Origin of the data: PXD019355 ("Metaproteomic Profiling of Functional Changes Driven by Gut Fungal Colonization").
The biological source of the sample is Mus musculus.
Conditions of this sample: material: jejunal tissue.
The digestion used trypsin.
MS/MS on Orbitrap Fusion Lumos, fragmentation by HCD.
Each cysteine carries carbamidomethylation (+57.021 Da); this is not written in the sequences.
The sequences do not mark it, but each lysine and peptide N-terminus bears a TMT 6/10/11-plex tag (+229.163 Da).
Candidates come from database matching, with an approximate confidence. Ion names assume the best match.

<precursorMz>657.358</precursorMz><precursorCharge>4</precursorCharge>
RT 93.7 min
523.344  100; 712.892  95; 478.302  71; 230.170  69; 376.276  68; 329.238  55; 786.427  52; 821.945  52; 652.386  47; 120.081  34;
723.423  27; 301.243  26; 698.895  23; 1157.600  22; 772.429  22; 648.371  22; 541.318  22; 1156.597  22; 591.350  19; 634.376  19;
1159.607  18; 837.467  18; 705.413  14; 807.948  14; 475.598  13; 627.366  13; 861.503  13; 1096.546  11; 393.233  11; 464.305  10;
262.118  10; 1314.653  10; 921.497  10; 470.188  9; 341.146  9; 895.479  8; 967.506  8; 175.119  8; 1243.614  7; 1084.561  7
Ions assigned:
376.276 → y1
523.344 → y2
652.386 → y3
723.423 → y4
837.467 → y5
329.238 → b1
541.318 → b3
478.302 → b5 2+
591.350 → b7 2+
648.371 → b8 2+
712.892 → b9 2+
786.427 → b10 2+
821.945 → b11 2+
895.479 → b12 2+
634.376 → y3-H2O
705.413 → y4-H2O
967.506 → y6-NH3
1314.653 → y9-NH3
301.243 → a1
262.118 → FN internal
341.146 → PEN internal
470.188 → PENE internal
627.366 → PDGK internal
120.081 → imm. F
230.170 → intact tag
Likeliest peptide: VPDGKPENEFAFNAEFK
Posterior probability: 99%
Modifications: only the fixed ones; Chemical formula: C113[13C]12H187N24[15N]3O34; Theoretical neutral mass: 2625.4047 Da; Intensity explained: 81%; Measured neutral mass: 2625.403 Da; Stretches of unproven order: P2-D3, G4-K5, P6-E7